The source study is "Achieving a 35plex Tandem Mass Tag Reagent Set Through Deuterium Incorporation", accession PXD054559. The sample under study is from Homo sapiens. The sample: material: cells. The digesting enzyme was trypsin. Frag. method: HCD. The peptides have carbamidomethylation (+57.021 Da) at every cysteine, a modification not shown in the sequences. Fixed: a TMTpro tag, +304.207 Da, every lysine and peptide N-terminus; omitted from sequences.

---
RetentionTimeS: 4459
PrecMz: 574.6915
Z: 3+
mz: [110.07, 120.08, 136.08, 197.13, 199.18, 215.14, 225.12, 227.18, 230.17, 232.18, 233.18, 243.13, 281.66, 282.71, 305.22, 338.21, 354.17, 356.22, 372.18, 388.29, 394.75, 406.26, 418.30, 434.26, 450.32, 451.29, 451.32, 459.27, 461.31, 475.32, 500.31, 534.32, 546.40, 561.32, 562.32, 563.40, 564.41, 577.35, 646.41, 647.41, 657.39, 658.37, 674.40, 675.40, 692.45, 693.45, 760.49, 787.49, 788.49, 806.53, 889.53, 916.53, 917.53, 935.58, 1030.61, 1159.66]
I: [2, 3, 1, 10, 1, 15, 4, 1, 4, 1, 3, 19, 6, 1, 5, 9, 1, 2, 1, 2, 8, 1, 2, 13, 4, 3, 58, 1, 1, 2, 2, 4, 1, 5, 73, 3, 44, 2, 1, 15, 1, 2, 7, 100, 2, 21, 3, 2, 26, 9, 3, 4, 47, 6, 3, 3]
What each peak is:
ion	m/z
b3	675.40
y1	451.32
y2	564.41
b4	788.49
y3	693.45
internal LE	243.13
a3	647.41
internal LE-CO	215.14
b1	434.26
y4	806.53
tag ion	305.22
internal LE-H2O	225.12
a4	760.49
internal LEL	356.22
b3-NH3	658.37
a1	406.26
y2²⁺	282.71
b3-H2O	657.39
Assignment: ELQIQLELK
Assignment confidence: 70%
Could also be: EQLIQLELK 30%